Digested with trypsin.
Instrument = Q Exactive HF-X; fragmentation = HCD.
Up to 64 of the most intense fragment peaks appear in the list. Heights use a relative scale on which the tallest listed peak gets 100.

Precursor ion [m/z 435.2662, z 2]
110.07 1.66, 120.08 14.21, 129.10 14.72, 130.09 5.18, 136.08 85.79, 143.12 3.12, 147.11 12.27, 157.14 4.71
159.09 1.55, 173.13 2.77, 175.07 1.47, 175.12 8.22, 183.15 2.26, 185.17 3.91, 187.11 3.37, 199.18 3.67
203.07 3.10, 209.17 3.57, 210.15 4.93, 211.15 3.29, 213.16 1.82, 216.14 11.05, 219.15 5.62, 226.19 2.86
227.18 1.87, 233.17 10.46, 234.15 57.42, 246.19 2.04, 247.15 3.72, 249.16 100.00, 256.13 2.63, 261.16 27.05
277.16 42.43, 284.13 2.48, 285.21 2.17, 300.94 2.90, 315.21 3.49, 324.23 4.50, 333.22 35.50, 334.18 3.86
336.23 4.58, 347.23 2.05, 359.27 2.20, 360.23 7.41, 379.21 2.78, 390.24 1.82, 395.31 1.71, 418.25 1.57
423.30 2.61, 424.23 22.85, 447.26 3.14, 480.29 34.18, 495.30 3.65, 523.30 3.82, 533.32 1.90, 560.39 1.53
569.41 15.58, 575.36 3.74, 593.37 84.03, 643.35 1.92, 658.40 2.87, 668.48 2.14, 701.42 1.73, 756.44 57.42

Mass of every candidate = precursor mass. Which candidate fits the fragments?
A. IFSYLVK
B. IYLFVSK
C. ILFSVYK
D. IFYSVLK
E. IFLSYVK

Chosen: B (IYLFVSK). b and y ions with a match: 5 for A, 8 for B, 4 for C, 5 for D and 4 for E.

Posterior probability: 99%
Matched peaks:
mz,ion
249.16,a2
136.08,Imm-Y
593.37,y5
234.15,y2
756.44,y6
277.16,b2
333.22,y3
480.29,y4
261.16,LF internal
424.23,YLF internal
129.10,y1-H2O
120.08,Imm-F
147.11,y1
216.14,y2-H2O
233.17,LF-CO internal
360.23,LFV internal
219.15,FV-CO internal
130.09,y1-NH3
334.18,FVS internal
523.30,YLFV internal
247.15,FV internal
315.21,y3-H2O
187.11,VS internal
447.26,LFVS internal
390.24,b3